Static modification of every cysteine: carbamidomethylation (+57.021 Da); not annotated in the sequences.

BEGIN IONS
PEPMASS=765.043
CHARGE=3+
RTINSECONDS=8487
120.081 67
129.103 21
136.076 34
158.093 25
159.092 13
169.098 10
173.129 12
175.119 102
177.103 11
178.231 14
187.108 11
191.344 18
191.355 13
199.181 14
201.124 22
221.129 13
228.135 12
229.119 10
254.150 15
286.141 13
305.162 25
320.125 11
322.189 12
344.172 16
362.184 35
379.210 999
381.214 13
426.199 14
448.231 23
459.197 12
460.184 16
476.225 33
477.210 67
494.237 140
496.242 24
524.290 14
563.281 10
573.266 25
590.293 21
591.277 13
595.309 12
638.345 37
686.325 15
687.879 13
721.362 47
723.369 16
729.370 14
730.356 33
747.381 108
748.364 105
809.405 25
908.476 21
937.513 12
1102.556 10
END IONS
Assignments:
- 120.081: Imm-F
- 129.103: y1-H2O
- 228.135: b2
- 381.214: y3
- 496.242: y4
- 563.281: a5
- 573.266: b5-H2O
- 591.277: b5
- 595.309: y5
- 809.405: y7
- 908.476: y8
Candidate sequences:
#1 INEFSISSFCTVVDVVN(deam)FSK 0.90
Modifications: deamidation on N17; Elemental formula: C103H157N23O34S; Explained intensity: 10%; From protein: Fibromodulin (FMOD, Q06828); Location: 325-344; Measured neutral mass: 2292.107 Da

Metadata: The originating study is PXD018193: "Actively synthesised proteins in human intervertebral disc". Sample: Homo sapiens. The protease here was trypsin. Instrument: Orbitrap Fusion Lumos (fragmentation by HCD).